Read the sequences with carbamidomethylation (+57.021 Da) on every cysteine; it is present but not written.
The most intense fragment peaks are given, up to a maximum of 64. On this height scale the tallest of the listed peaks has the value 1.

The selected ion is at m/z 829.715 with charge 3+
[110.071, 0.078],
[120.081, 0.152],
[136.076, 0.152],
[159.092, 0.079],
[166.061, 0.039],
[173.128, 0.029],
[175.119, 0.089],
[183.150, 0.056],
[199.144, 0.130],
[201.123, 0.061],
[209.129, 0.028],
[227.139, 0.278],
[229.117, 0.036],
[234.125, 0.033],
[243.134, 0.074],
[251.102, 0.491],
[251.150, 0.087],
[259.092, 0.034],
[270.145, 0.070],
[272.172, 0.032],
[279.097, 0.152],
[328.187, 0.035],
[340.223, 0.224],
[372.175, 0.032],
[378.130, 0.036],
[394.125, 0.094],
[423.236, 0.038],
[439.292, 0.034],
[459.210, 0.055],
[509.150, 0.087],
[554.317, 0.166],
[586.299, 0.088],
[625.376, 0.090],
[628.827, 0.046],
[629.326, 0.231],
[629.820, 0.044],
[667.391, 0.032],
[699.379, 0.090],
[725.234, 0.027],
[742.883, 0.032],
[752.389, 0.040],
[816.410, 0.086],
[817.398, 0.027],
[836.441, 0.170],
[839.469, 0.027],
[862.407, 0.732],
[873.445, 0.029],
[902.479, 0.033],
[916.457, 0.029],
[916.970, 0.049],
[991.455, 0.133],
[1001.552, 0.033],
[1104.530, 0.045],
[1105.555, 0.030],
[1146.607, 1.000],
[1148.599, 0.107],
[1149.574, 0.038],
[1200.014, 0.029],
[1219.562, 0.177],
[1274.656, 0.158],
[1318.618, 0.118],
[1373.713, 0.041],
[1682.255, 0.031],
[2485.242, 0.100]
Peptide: DYDDFSLEEVQPNVHLYTFR
Match confidence: very likely
Modifications: none; Monoisotopic mass: 2486.1390 Da; Stretches of unproven order: D1-Y2, S6-L7, P12-V14, T18-F19
Labelled peaks:
[110.071, 0.078] [immonium H],
[120.081, 0.152] [immonium F],
[136.076, 0.152] [immonium Y],
[159.092, 0.079] [unknown],
[166.061, 0.039] [unknown],
[173.128, 0.029] [int. SL-CO],
[175.119, 0.089] [y1],
[183.150, 0.056] [unknown],
[199.144, 0.130] [unknown],
[201.123, 0.061] [int. SL],
[209.129, 0.028] [unknown],
[227.139, 0.278] [unknown],
[229.117, 0.036] [int. EV],
[234.125, 0.033] [unknown],
[243.134, 0.074] [int. LE],
[251.102, 0.491] [a2],
[251.150, 0.087] [int. HL],
[259.092, 0.034] [int. EE],
[270.145, 0.070] [unknown],
[272.172, 0.032] [unknown],
[279.097, 0.152] [b2],
[328.187, 0.035] [unknown],
[340.223, 0.224] [unknown],
[372.175, 0.032] [int. LEE],
[378.130, 0.036] [int. DDF],
[394.125, 0.094] [b3],
[423.236, 0.038] [y3],
[439.292, 0.034] [unknown],
[459.210, 0.055] [int. SLEE],
[509.150, 0.087] [b4],
[554.317, 0.166] [unknown],
[586.299, 0.088] [y4],
[625.376, 0.090] [unknown],
[628.827, 0.046] [y10-H2O 2+],
[629.326, 0.231] [y10-NH3 2+],
[629.820, 0.044] [unknown],
[667.391, 0.032] [unknown],
[699.379, 0.090] [y5],
[725.234, 0.027] [b6-H2O],
[742.883, 0.032] [y12-H2O 2+],
[752.389, 0.040] [unknown],
[816.410, 0.086] [y13 2+],
[817.398, 0.027] [unknown],
[836.441, 0.170] [y6],
[839.469, 0.027] [unknown],
[862.407, 0.732] [unknown],
[873.445, 0.029] [unknown],
[902.479, 0.033] [unknown],
[916.457, 0.029] [y15 2+],
[916.970, 0.049] [unknown],
[991.455, 0.133] [unknown],
[1001.552, 0.033] [unknown],
[1104.530, 0.045] [unknown],
[1105.555, 0.030] [unknown],
[1146.607, 1.000] [y9],
[1148.599, 0.107] [unknown],
[1149.574, 0.038] [unknown],
[1200.014, 0.029] [unknown],
[1219.562, 0.177] [unknown],
[1274.656, 0.158] [y10],
[1318.618, 0.118] [unknown],
[1373.713, 0.041] [y11],
[1682.255, 0.031] [unknown],
[2485.242, 0.100] [unknown]

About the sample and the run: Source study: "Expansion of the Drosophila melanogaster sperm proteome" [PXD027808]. Biological source: Drosophila melanogaster. Conditions of this sample: strain: w1118; material: sperm from seminal vesicles; time: 7 days old; medium: cornmeal medium. The digestion used trypsin. Measured on Q Exactive.